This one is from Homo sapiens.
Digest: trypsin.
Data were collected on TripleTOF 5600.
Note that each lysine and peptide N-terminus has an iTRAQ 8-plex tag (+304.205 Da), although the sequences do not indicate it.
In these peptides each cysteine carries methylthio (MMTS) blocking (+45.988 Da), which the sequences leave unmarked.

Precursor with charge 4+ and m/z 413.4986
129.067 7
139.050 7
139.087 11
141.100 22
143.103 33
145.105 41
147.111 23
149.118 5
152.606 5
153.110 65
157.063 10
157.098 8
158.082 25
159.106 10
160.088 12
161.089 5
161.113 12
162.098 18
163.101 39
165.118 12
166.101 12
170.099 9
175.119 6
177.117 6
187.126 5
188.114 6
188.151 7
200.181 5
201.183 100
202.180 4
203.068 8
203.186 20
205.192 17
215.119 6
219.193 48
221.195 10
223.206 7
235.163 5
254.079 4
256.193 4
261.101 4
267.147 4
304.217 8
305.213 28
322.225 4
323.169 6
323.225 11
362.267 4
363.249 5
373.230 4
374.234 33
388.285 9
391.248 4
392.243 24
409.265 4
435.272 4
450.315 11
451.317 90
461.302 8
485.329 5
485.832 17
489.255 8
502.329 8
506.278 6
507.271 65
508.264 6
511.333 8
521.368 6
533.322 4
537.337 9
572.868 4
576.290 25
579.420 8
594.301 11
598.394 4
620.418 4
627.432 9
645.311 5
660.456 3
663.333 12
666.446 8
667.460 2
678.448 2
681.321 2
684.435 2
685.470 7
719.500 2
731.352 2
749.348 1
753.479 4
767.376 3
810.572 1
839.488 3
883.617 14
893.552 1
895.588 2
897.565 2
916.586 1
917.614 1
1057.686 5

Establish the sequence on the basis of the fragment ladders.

Converting the precursor at m/z 413.4986 (4+) to neutral mass gives 1649.965 Da.

y ions read from the C-terminal end; the starting point is water plus a proton (19.018):
y1 451.317: +432.299 = K(+304.21)
y2 883.617: +432.300 = K(+304.21)
y4 1057.686: +174.069 = a mass that would fit S + S
Step from the last y ion to MH+: 593.29 = residues left unassigned

b series, read from the N-terminus, beginning at a proton (1.007):
b1 392.243: +391.236 = S with the terminal +304.21
b2 507.271: +115.028 = D
b3 594.301: +87.030 = S

What the steps support is SDS{174.069}KK; they leave the rest open.

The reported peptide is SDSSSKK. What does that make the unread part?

SS weighs 174.064, for the gap of 174.069.
Total: 1649.972 Da calculated, 1649.965 Da from the precursor.

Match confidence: 99%
Annotation: cleaved tag at 305.213, b1 at 392.243, y1 at 451.317, y3²⁺ at 485.832, b2-H2O at 489.255, b2 at 507.271, y5²⁺ at 572.868, b3-H2O at 576.290, b3 at 594.301, b4-H2O at 663.333, y2 at 883.617, y4 at 1057.686